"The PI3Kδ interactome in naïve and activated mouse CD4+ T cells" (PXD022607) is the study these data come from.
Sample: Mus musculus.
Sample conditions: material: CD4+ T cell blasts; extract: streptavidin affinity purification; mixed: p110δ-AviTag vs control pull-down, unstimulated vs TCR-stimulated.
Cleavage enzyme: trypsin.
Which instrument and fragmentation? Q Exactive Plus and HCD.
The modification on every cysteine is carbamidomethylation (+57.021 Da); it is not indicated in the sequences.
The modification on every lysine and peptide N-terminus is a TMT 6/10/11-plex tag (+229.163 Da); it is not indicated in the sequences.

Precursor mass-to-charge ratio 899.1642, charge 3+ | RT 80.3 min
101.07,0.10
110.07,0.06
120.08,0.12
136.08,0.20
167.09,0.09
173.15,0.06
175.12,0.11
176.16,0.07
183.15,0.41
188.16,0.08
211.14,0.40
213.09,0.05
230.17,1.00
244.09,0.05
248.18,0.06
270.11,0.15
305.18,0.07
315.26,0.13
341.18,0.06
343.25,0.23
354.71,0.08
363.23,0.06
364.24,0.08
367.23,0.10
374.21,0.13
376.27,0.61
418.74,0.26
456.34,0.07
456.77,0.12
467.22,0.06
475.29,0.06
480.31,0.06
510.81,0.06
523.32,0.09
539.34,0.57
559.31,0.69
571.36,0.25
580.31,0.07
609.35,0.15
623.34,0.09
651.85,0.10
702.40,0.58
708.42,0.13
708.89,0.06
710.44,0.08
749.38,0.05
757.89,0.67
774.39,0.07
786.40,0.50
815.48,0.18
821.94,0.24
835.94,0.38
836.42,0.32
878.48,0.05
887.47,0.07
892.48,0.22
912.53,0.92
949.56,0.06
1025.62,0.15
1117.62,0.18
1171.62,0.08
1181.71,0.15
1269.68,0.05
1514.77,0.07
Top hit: LIDRFQDQGPDGVLPLYYK
Est. probability: 99%
Also possible: -
Theoretical neutral mass: 2694.4787 Da | Precursor error: -2.9 ppm | Matched intensity: 77% | Cleavages seen: 15 of 18 | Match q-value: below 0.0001 | Source protein: Biotin--protein ligase (Hlcs, Q920N2) | Protein positions: 643-661 | Species: Mus musculus | Neutral mass: 2694.471 Da | Residues the ladder does not order: F5-D7, P10-D11
Assigned peaks: [(376.27, "y1"), (539.34, "y2"), (702.40, "y3"), (815.48, "y4"), (912.53, "y5"), (456.77, "y5^2"), (1025.62, "y6"), (1181.71, "y8"), (343.25, "b1"), (456.34, "b2"), (571.36, "b3"), (364.24, "b4^2"), (1117.62, "b7"), (559.31, "b7^2"), (623.34, "b8^2"), (651.85, "b9^2"), (1514.77, "b11"), (757.89, "b11^2"), (786.40, "b12^2"), (835.94, "b13^2"), (892.48, "b14^2"), (710.44, "b4-NH3"), (749.38, "b11-NH3^2"), (315.26, "a1"), (183.15, "int(LP-CO)"), (211.14, "int(LP)"), (213.09, "int(PD)"), (244.09, "int(QD)"), (270.11, "int(GPD)"), (374.21, "int(PLY)"), (101.07, "imm. Q"), (120.08, "imm. F"), (136.08, "imm. Y"), (230.17, "intact tag")]